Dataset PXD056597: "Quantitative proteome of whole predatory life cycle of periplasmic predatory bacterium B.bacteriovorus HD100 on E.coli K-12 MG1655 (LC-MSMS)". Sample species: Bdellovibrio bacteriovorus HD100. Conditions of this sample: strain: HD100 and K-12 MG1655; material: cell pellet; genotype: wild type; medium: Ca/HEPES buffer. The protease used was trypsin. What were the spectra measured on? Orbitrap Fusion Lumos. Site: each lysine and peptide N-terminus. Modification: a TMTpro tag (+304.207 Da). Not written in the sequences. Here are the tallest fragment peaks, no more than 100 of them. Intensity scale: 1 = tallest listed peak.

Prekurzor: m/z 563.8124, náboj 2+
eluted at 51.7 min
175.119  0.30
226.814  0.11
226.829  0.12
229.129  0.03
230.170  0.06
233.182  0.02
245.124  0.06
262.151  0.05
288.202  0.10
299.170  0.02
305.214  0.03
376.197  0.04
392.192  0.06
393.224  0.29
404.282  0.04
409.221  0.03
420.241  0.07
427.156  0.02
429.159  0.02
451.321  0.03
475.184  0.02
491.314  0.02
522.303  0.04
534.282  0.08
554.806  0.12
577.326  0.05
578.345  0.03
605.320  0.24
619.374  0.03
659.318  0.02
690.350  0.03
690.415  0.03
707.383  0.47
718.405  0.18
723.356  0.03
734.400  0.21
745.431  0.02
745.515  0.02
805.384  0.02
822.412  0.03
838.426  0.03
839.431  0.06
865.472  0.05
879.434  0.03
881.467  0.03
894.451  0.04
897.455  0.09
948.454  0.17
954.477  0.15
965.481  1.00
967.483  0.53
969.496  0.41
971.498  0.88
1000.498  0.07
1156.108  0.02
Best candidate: DNALFSR - 99%
Modifications: only the fixed ones
Elemental formula: C43[13C]7H80N12[15N]2O15
Calculated mass: 1125.6103 Da
Error: -0.1 ppm
Intensity explained: 28%
Bonds covered: 6 of 6
Source protein: Transglycosylase SLT domain-containing protein (Bd1220, Q6MNM6)
Position in protein: 194-200
Taxon: Bdellovibrio bacteriovorus
Peak assignments:
175.119,y1
245.124,y2-NH3
262.151,y2
299.170,NAL internal
305.214,whole tag
392.192,y3-NH3
409.221,y3
420.241,b1
522.303,y4
534.282,b2
554.806,prec-H2O^2+
577.326,a3
605.320,b3
690.350,y6-NH3
707.383,y6
718.405,b4
865.472,b5